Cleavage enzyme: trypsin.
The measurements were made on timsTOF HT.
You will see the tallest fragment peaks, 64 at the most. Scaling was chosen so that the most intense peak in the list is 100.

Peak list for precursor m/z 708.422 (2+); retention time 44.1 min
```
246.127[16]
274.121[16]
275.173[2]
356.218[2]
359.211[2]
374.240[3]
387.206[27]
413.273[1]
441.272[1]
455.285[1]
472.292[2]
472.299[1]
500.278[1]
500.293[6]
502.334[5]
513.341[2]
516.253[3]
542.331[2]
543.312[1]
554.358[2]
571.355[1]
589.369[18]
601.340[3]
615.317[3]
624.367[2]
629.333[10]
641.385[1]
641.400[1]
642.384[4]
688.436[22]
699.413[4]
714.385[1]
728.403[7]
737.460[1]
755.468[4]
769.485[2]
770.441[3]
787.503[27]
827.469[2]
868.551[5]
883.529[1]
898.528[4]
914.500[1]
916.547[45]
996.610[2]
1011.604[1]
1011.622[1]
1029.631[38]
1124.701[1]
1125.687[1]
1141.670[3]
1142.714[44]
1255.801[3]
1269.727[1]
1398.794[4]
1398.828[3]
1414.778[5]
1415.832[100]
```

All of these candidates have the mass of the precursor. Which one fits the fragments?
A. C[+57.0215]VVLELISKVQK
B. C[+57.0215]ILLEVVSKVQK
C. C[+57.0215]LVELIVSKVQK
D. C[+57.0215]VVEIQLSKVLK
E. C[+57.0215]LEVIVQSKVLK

Candidate B.

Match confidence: 99%
Assignments: 275.173 [y2 +QK], 374.240 [y3 +V], 502.334 [y4 +K], 589.369 [y5 +S], 688.436 [y6 +V], 787.503 [y7 +V], 916.547 [y8 +E], 1029.631 [y9 +L], 1142.714 [y10 +L], 1255.801 [y11 +I], 274.121 [b2 +C[+57.0215]I], 387.206 [b3 +L], 500.293 [b4 +L], 629.333 [b5 +E], 728.403 [b6 +V], 827.469 [b7 +V], 914.500 [b8 +S], 1141.670 [b10 +KV], 1269.727 [b11 +Q], 571.355 [y5-18], 898.528 [y8-18], 1011.622 [y9-18], 1124.701 [y10-18], 1125.687 [y10-17], 246.127 [a2], 359.211 [a3], 472.299 [a4], 601.340 [a5], 699.413 [prec-18^2], 1415.832 [prec], 356.218 [LLE internal], 441.272 [LEVV internal], 455.285 [LLEV internal]